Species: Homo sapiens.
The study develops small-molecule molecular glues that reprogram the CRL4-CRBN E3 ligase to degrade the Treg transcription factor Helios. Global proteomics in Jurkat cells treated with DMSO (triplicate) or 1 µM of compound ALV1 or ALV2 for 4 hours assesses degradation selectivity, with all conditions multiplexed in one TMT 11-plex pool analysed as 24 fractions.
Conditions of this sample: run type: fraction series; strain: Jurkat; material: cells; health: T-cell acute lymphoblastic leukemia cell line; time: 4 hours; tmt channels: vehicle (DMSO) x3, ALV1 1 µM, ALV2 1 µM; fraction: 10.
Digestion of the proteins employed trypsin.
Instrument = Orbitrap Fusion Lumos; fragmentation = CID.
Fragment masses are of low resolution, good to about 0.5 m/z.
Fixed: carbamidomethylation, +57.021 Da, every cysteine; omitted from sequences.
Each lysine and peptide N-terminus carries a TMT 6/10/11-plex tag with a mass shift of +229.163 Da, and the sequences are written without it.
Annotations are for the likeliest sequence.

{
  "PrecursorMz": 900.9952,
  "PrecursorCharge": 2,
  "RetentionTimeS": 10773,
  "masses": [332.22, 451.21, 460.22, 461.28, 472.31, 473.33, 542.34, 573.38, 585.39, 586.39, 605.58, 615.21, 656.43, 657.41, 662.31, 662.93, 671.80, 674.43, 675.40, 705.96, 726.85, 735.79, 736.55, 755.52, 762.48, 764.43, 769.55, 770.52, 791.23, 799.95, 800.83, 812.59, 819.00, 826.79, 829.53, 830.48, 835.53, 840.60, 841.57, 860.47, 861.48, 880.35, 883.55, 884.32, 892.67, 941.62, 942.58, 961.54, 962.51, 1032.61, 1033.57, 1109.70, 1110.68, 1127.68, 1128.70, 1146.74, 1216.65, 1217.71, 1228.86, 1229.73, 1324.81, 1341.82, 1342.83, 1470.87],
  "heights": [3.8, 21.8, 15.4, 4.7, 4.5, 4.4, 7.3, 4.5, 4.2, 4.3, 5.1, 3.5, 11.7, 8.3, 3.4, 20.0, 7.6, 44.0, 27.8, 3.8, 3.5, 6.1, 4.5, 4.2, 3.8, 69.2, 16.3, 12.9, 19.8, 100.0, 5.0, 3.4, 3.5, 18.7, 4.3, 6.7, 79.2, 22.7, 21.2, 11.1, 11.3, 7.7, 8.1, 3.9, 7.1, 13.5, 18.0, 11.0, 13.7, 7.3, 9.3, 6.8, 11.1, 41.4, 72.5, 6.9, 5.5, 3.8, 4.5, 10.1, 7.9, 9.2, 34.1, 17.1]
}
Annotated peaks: 674.43: y7 | 1127.68: b8 | 840.60: b6 | 769.55: b5 | 460.22: y5 | 941.62: b7 | 656.43: b4 | 1110.68: b8-NH3 | 860.47: y8 | 961.54: y9 | 1341.82: b10 | 1324.81: b10-NH3 | 1032.61: y10 | 1109.70: b8-H2O | 1216.65: y12 | 461.28: y5 13C | 472.31: b2 | 573.38: y6 | 1228.86: b9 | 585.39: b3 | 332.22: y4 | 1217.71: y12 13C | 812.59: a6
Candidates:
* NQLALATWTIQGAAN (very high, 99%)
Modified residues: only the fixed ones
Calculated mass: 1799.9733 Da
Precursor mass error: +1.4 ppm
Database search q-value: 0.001
Source protein: Transferrin receptor protein 1 (TFRC, P02786)
Position in protein: 733-747
Taxon: Homo sapiens
Precursor neutral mass: 1799.976 Da
Order not shown by the fragments: N1-Q2, G12-N15